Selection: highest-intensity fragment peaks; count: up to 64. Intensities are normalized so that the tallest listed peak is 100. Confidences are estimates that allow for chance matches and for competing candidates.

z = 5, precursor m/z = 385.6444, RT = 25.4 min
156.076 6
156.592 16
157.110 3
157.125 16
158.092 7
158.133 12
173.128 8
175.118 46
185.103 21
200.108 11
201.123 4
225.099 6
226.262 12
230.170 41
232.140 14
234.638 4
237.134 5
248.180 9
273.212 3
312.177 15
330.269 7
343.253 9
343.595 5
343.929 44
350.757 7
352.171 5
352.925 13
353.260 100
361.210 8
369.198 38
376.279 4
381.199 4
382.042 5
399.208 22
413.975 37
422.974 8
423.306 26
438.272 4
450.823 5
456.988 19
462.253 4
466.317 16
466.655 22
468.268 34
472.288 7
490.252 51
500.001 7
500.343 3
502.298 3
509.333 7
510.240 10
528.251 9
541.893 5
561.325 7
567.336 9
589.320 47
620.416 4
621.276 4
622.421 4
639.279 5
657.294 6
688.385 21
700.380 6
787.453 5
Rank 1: [+229.1629]-LK[+229.1629]K[+229.1629]PLEESHR
Estimated confidence: almost certain, 99%
Also possible: none close
Share of listed intensity explained: 42% | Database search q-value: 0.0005 | Order not shown by the fragments: P4-L5
Fragment assignments: 156.592 is y2^2; 158.092 is y1-NH3; 175.118 is y1; 200.108 is y3^2; 230.170 is cleaved tag; 312.177 is y2; 343.253 is b1; 350.757 is b2^2; 353.260 is b3^3; 381.199 is y3-H2O; 382.042 is precursor-H2O^5; 399.208 is y3; 423.306 is b5^3; 466.317 is b6^3; 466.655 is b6^3+i; 509.333 is b7^3; 510.240 is y4-H2O; 528.251 is y4; 639.279 is y5-H2O; 657.294 is y5

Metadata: Source species: Homo sapiens. Sample conditions: strain: SaOS-2; material: osteosarcoma cells; tmt mix: MST4 overexpression and empty vector control, three replicates each. Protease: trypsin. The spectra come from Orbitrap Fusion, and fragmentation was by HCD.